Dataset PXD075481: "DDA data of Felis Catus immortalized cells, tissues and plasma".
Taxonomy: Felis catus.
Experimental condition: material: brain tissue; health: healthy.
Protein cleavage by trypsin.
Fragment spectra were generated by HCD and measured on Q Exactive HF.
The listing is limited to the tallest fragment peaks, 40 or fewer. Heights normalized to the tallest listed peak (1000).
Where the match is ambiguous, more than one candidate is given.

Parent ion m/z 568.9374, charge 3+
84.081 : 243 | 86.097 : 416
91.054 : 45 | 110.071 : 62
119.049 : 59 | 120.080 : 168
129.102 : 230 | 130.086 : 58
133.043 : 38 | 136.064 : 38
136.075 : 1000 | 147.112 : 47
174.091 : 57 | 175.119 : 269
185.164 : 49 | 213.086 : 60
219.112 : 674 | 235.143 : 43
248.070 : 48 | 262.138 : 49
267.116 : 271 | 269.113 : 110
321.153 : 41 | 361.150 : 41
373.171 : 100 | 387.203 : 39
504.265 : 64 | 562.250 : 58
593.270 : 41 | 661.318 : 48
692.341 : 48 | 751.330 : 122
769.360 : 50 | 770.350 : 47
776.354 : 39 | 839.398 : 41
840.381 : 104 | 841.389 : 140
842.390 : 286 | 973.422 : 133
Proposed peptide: KMEFGVVYSC[Carbamidomethyl]LEDK
ID confidence: highly likely
Molecular formula: C75H117N17O24S2
Error: +0.3 ppm
Bond coverage: 6 of 13
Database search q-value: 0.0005
Organism: Felis catus
Observed mass: 1703.790 Da
Interpreted peaks: 84.081: immonium K-NH3; 86.097: immonium L/I; 120.080: immonium F; 129.102: y1-H2O; 130.086: y1-NH3; 133.043: immonium C(cam); 136.075: immonium Y; 147.112: y1; 262.138: y2; 361.150: internal SC[Carbamidomethyl]L; 373.171: y3-H2O; 387.203: b7-H2O 2+; 504.265: y4; 593.270: b5; 692.341: b6; 751.330: y6